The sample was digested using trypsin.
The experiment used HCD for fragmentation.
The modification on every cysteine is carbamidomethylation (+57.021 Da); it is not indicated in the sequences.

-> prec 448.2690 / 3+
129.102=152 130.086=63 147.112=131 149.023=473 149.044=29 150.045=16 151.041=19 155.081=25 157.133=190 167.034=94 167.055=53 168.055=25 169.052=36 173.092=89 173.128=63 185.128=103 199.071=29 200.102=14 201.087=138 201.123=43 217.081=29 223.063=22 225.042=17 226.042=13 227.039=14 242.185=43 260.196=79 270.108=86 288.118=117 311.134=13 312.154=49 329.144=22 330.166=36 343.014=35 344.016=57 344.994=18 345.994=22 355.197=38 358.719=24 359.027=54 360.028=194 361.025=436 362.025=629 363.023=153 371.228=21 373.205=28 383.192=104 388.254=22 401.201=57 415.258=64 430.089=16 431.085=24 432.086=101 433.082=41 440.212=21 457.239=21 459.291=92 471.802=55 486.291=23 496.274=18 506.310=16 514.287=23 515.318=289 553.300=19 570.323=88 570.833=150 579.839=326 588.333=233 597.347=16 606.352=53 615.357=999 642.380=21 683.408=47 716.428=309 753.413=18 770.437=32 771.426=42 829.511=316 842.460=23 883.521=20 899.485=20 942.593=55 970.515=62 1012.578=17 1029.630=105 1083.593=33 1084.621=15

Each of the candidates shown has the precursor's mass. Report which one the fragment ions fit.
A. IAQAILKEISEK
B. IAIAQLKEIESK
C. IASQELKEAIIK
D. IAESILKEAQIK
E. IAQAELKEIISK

D, IAESILKEAQIK.

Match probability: 99%
Annotated peaks: 147.112 y1 | 260.196 y2 | 388.254 y3 | 459.291 y4 | 588.333 y5 | 716.428 y6 | 358.719 y6++ | 829.511 y7 | 415.258 y7++ | 942.593 y8 | 471.802 y8++ | 1029.630 y9 | 515.318 y9++ | 579.839 y10++ | 615.357 y11++ | 185.128 b2 | 401.201 b4 | 514.287 b5 | 1083.593 b10 | 129.102 y1-H2O | 130.086 y1-NH3 | 242.185 y2-H2O | 371.228 y3-NH3 | 570.323 y5-H2O | 506.310 y9-H2O++ | 570.833 y10-H2O++ | 606.352 y11-H2O++ | 383.192 b4-H2O | 496.274 b5-H2O | 157.133 a2 | 373.205 a4 | 486.291 a5 | 173.092 int. AE-CO | 173.128 int. SI-CO | 199.071 int. ES-H2O | 200.102 int. AQ | 201.087 int. AE | 201.123 int. SI | 217.081 int. ES | 270.108 int. AES-H2O | 288.118 int. AES | 311.134 int. EAQ-H2O | 312.154 int. ESI-H2O | 329.144 int. EAQ | 330.166 int. ESI | 457.239 int. KEAQ